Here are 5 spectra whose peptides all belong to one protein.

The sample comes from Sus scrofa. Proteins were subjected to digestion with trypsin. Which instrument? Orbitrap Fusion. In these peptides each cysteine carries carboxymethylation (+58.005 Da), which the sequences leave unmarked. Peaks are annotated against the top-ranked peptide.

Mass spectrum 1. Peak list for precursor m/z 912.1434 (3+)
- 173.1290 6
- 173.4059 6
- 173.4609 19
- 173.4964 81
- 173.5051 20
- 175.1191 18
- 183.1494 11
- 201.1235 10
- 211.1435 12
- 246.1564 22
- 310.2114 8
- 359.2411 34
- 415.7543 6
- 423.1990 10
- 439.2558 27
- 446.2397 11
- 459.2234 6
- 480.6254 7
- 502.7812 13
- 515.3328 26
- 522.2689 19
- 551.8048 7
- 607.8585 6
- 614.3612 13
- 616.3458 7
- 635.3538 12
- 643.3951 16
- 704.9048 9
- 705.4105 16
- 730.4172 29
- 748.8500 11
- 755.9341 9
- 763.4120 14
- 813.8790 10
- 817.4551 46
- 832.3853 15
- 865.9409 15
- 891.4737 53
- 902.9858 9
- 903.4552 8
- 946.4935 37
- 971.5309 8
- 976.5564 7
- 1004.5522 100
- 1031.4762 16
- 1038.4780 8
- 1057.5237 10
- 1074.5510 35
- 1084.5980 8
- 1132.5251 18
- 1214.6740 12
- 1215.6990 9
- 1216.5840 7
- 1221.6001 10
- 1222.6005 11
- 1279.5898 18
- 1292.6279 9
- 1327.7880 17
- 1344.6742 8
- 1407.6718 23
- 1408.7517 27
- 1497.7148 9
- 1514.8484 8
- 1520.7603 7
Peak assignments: 175.12 (y1) | 246.16 (y2) | 359.24 (y3) | 515.33 (y5) | 643.40 (y6) | 730.42 (y7) | 817.46 (y8) | 946.49 (y9) | 1074.55 (y10) | 1221.60 (y11) | 1292.63 (y12) | 1407.67 (y13) | 1520.76 (y14) | 865.94 (y16²⁺) | 423.20 (b4) | 522.27 (b5) | 635.35 (b6) | 763.41 (b7) | 891.47 (b8) | 446.24 (b8²⁺) | 1004.55 (b9) | 502.78 (b9²⁺) | 1214.67 (b11) | 607.86 (b11²⁺) | 1327.79 (b12) | 1057.52 (y10-NH3) | 1084.60 (b10-NH3) | 976.56 (a9) | 183.15 (int(LP-CO)) | 211.14 (int(LP)) | 439.26 (int(PLLD)) | 1222.60 (y11 M+1)
Possible sequences:
1. DAVHVLQQLPLLDAM[+15.9949]QESSQGVLAR [99%]

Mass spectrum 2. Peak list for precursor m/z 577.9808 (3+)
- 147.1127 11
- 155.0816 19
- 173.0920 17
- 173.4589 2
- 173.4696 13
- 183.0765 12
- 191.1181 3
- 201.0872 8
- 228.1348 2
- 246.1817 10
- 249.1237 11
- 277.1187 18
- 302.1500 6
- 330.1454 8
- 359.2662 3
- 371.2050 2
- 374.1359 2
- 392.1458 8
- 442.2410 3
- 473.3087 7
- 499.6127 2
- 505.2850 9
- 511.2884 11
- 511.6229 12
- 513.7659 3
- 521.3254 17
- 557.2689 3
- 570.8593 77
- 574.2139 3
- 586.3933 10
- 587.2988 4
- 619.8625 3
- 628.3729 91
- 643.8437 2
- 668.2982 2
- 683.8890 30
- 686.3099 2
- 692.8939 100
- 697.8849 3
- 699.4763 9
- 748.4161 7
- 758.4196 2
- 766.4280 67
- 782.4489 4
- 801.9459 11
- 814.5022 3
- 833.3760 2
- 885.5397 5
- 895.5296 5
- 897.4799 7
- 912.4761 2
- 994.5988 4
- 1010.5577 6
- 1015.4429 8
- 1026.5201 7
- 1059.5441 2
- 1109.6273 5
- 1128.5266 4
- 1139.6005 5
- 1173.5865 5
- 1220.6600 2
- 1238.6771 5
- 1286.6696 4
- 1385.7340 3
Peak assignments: 147.11 (y1) | 246.18 (y2) | 359.27 (y3) | 473.31 (y4) | 586.39 (y5) | 699.48 (y6) | 814.50 (y7) | 885.54 (y8) | 521.33 (y9²⁺) | 570.86 (y10²⁺) | 628.37 (y11²⁺) | 692.89 (y12²⁺) | 766.43 (y13²⁺) | 511.29 (y13³⁺) | 801.95 (y14²⁺) | 201.09 (b2) | 619.86 (y11-NH3²⁺) | 683.89 (y12-H2O²⁺) | 183.08 (b2-H2O) | 330.15 (b3-H2O) | 574.21 (b5-H2O) | 1015.44 (b9-H2O) | 1128.53 (b10-H2O) | 173.09 (a2) | 228.13 (int(LN)) | 249.12 (int(FE-CO)) | 277.12 (int(FE)) | 371.21 (int(DVR)) | 374.14 (int(FED-H2O)) | 392.15 (int(FED)) | 442.24 (int(DVRA)) | 511.62 (y13³⁺ M+1)
Possible sequences:
1. EAFEDVRADLLNLVK [99%]

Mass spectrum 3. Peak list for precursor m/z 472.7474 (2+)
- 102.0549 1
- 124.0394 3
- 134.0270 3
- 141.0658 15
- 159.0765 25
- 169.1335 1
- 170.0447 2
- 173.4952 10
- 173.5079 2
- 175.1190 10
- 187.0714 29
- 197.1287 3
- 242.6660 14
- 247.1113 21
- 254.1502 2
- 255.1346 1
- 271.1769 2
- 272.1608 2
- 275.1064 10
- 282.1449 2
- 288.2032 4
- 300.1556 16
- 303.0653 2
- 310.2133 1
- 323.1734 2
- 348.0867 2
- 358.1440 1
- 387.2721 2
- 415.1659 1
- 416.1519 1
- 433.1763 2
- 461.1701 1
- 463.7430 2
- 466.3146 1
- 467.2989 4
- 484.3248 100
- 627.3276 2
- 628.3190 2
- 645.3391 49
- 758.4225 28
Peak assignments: 175.12 (y1) | 288.20 (y2) | 387.27 (y3) | 484.32 (y4) | 242.67 (y4²⁺) | 645.34 (y5) | 323.17 (y5²⁺) | 758.42 (y6) | 187.07 (b2) | 300.16 (b3) | 461.17 (b4) | 271.18 (y2-NH3) | 466.31 (y4-H2O) | 467.30 (y4-NH3) | 628.32 (y5-NH3) | 282.14 (b3-H2O) | 159.08 (a2) | 272.16 (a3) | 433.18 (a4) | 463.74 (p-H2O²⁺) | 169.13 (int(PV-CO)) | 197.13 (int(PV)) | 247.11 (int(LC-CO)) | 275.11 (int(LC)) | 310.21 (int(PVL)) | 358.14 (int(CPV)) | 102.05 (imm(E))
Possible sequences:
1. GELCPVLR [99%]

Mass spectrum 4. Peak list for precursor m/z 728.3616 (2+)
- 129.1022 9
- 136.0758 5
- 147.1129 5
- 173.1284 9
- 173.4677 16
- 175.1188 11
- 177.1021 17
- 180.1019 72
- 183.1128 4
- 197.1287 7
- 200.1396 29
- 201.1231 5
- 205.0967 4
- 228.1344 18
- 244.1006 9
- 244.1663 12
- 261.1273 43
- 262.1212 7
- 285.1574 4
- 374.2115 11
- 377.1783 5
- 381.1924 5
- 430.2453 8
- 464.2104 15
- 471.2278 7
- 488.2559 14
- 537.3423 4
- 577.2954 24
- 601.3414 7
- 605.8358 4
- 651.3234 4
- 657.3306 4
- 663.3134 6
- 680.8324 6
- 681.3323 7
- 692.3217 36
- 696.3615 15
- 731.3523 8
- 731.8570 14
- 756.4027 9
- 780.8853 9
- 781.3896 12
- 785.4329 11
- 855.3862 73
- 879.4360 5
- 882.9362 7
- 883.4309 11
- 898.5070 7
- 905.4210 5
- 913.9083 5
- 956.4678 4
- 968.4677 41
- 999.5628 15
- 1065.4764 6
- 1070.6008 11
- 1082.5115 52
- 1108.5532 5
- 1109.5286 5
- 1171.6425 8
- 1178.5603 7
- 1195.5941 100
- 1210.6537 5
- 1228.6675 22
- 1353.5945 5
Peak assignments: 175.12 (y1) | 377.18 (y3) | 464.21 (y4) | 577.30 (y5) | 692.32 (y6) | 855.39 (y7) | 968.47 (y8) | 1082.51 (y9) | 1195.59 (y10) | 261.13 (b2) | 374.21 (b3) | 488.26 (b4) | 601.34 (b5) | 879.44 (b7) | 1065.48 (y9-NH3) | 1178.56 (y10-NH3) | 663.31 (y11-NH3²⁺) | 197.13 (b2-CH4SO) | 471.23 (b4-NH3) | 537.34 (b5-CH4SO) | 696.36 (p-CH4SO²⁺) | 173.13 (int(LS-CO)) | 183.11 (int(LS-H2O)) | 200.14 (int(LN-CO)) | 201.12 (int(LS)) | 228.13 (int(LN)) | 136.08 (imm(Y))
Possible sequences:
1. LM[+15.9949]LNLYDLSSDR [99%]

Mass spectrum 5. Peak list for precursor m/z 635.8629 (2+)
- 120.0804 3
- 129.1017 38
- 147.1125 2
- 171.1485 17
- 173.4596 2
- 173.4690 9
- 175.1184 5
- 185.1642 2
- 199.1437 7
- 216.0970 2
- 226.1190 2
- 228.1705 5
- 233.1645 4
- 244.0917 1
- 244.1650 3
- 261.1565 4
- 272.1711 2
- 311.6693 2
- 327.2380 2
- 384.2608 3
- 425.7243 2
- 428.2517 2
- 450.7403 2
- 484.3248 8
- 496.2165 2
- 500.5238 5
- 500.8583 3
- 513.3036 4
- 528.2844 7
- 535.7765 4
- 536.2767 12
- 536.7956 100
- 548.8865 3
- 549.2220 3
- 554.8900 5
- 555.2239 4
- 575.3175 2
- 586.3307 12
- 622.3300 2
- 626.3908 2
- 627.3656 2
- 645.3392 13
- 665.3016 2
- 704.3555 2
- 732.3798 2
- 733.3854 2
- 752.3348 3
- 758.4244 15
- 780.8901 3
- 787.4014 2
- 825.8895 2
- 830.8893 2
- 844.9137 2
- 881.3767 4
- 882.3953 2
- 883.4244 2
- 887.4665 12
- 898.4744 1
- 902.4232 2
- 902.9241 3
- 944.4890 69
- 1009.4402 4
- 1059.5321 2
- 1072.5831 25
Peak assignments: 175.12 (y1) | 484.32 (y4) | 645.34 (y5) | 758.42 (y6) | 887.47 (y7) | 944.49 (y8) | 1072.58 (y9) | 536.80 (y9²⁺) | 586.33 (y10²⁺) | 199.14 (b2) | 327.24 (b3) | 384.26 (b4) | 513.30 (b5) | 626.39 (b6) | 787.40 (b7) | 528.28 (y9-NH3²⁺) | 171.15 (a2) | 228.17 (int(VK)) | 428.25 (int(KGEL))
Possible sequences:
1. VVKGELCPVLR [99%]

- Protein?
  BPI fold containing family B member 1 (BPIFB1, A0A4X1T1S8).

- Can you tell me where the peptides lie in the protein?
  DAVHVLQQLPLLDAMQESSQGVLAR (48-72), VVKGELCPVLR (190-200), GELCPVLR (193-200), EAFEDVRADLLNLVK (201-215), LMLNLYDLSSDR (390-401).

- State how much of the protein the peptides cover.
  That is 63 of 479 residues, so 13%.